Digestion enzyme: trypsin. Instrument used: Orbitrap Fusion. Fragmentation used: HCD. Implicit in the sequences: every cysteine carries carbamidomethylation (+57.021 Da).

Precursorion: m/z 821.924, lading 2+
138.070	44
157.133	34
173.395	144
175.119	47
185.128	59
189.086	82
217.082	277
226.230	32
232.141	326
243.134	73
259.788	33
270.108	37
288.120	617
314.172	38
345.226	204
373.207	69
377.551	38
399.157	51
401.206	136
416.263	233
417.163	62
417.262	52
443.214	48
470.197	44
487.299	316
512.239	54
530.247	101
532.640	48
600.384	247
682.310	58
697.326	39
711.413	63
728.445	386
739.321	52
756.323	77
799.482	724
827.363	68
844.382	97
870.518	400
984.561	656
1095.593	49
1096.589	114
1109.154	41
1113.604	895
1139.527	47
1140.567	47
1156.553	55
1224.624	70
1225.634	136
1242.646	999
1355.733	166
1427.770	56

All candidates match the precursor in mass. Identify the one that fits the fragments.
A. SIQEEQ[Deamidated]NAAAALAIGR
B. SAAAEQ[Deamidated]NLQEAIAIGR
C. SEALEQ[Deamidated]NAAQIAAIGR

The answer is SEALEQ[Deamidated]NAAQIAAIGR, option C.

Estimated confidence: 0.99
Fragment matches:
y1 +R: 175.119
y2 +G: 232.141
y3 +I: 345.226
y4 +A: 416.263
y5 +A: 487.299
y6 +I: 600.384
y7 +Q: 728.445
y8 +A: 799.482
y9 +A: 870.518
y10 +N: 984.561
y11 +Q[Deamidated]: 1113.604
y12 +E: 1242.646
y13 +L: 1355.733
b2 +SE: 217.082
b3 +A: 288.120
b4 +L: 401.206
b5 +E: 530.247
b11: 1156.553
y7-NH3: 711.413
b3-H2O: 270.108
b5-H2O: 512.239
b11-NH3: 1139.527
a2: 189.086
a4: 373.207
internal-AL-CO: 157.133
internal-AL: 185.128
internal-LE: 243.134
internal-EAL: 314.172
internal-EALE: 443.214